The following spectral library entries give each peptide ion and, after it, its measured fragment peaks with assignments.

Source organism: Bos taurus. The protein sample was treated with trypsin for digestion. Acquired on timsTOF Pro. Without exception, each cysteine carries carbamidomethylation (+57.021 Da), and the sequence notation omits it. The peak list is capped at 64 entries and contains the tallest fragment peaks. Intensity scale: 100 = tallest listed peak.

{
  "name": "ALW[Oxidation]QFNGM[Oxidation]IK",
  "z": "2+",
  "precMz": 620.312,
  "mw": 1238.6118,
  "ms2": [[220.111, 3], [251.110, 6], [313.133, 4], [331.143, 11], [387.204, 6, "b3"], [399.187, 3], [400.253, 5, "y4-64"], [430.176, 3], [463.211, 3], [464.254, 8, "y4"], [468.264, 3], [486.235, 3], [487.239, 4], [487.731, 3], [488.250, 5], [496.256, 4, "y8-64^2"], [496.754, 6], [510.740, 6], [511.239, 7], [511.734, 4], [514.295, 5, "y5-64"], [515.260, 3, "b4"], [519.247, 29], [519.743, 35, "y8-17^2"], [521.238, 3], [528.253, 100, "y8^2"], [529.771, 4], [555.278, 3], [557.274, 3], [561.296, 3], [575.245, 4], [575.794, 4], [578.298, 23, "y5"], [584.801, 4, "y9^2"], [585.287, 5], [585.797, 4], [600.898, 3], [604.334, 3], [610.817, 3], [611.311, 5, "p-18^2"], [612.301, 3], [612.817, 3], [627.359, 4], [647.703, 4], [661.368, 4, "y6-64"], [674.340, 3], [710.338, 3], [715.305, 3], [715.327, 3], [725.366, 55, "y6"], [729.362, 3], [745.335, 3], [772.395, 5], [778.403, 3], [789.430, 6, "y7-64"], [853.422, 48, "y7"], [853.550, 4], [865.427, 3], [880.439, 3], [989.578, 3], [991.491, 3], [1028.481, 3], [1038.461, 3, "y8-17"], [1055.492, 14, "y8"]]
}
Estimated probability: 90%